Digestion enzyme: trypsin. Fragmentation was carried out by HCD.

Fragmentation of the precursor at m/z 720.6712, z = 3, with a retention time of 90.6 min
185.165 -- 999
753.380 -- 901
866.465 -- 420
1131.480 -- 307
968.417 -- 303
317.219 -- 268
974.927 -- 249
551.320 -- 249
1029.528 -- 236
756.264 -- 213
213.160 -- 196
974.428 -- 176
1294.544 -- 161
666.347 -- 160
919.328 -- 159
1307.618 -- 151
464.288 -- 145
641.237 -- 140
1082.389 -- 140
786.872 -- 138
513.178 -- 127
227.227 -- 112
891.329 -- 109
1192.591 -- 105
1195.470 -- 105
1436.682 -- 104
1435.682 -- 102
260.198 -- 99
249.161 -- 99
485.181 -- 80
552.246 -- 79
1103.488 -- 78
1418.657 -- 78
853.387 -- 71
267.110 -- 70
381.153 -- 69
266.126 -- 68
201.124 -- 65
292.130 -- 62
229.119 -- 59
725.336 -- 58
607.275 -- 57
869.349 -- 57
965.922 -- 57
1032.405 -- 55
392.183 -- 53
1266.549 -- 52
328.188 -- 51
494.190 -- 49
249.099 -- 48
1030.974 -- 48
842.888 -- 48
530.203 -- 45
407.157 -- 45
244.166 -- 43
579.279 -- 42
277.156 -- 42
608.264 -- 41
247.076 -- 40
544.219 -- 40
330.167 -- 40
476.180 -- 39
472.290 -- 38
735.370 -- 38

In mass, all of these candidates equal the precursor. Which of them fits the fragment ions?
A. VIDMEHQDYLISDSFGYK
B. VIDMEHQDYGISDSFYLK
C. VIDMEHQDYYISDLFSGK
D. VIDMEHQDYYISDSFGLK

VIDMEHQDYYISDSFGLK, labeled D.

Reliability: 0.99
Peak assignments:
mz,ion
260.198,y2
317.219,y3
464.288,y4
551.320,y5
666.347,y6
753.380,y7
866.465,y8
1029.528,y9
1192.591,y10
1307.618,y11
1435.682,y12
786.872,y13^2
974.428,y16^2
1030.974,y17^2
213.160,b2
328.188,b3
725.336,b6
853.387,b7
968.417,b8
1131.480,b9
1294.544,b10
735.370,y7-18
1418.657,y12-17
842.888,y14-17^2
965.922,y16-17^2
185.165,a2
1103.488,a9
1266.549,a10
201.124,int(IS)
229.119,int(ID)
247.076,int(DM)
249.099,int(EH-18)
249.161,int(YI-28)
266.126,int(HQ)
267.110,int(EH)
277.156,int(YI)
292.130,int(SFG)
381.153,int(HQD)
407.157,int(QDY)
513.178,int(DMEH)
544.219,int(HQDY)
974.927,y16^2 iso1
1436.682,y12 iso1